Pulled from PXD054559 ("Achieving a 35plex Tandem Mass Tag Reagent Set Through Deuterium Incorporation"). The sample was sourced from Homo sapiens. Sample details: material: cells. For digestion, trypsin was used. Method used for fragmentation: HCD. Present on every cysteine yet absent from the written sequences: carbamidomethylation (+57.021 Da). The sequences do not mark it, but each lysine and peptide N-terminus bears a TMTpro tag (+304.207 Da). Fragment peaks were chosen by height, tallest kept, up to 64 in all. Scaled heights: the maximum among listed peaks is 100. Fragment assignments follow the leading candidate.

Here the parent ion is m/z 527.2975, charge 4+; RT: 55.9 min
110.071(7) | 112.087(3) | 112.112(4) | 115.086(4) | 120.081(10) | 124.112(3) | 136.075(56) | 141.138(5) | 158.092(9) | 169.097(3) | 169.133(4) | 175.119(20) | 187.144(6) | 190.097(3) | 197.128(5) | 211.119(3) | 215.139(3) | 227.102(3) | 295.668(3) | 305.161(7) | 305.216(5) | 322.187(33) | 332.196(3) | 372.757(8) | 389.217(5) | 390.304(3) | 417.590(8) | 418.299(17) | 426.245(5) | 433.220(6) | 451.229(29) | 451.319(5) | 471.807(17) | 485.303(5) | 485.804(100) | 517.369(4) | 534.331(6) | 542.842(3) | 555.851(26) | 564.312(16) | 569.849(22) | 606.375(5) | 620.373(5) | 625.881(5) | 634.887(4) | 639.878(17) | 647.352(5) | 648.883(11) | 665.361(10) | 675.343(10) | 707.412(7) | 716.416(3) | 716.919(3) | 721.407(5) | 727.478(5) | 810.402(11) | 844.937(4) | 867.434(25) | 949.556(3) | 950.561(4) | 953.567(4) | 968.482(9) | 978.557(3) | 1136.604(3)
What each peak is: 175.119: y1+ +R; 322.187: y2+ +F; 451.229: y3+ +E; 564.312: y4+ +L; 647.352: y5+ +T[Dehydrated]; 867.434: y7+ +GY; 968.482: y8+ +T; 844.937: y15++; 418.299: b1+ +L; 517.369: b2+ +V; 372.757: b4++ +AR; 485.804: b6++ +PE; 534.331: b7++ +P; 569.849: b8++ +A; 620.373: b9++ +T; 648.883: b10++ +G; 158.092: y1-NH3+; 305.161: y2-NH3+; 433.220: y3-H2O+; 727.478: b4-NH3+; 953.567: b6-NH3+; 639.878: b10-H2O++; 721.407: b11-H2O++; 390.304: a1+; 169.097: PA internal; 169.133: T[Dehydrated]L-CO internal; 197.128: T[Dehydrated]L internal; 227.102: PE internal; 112.087: immonium R-NH3; 120.081: immonium F; 136.075: immonium Y; 305.216: intact tag
Rank 1: LVARPEPATGYT[Dehydrated]LEFR
ID confidence: 0.60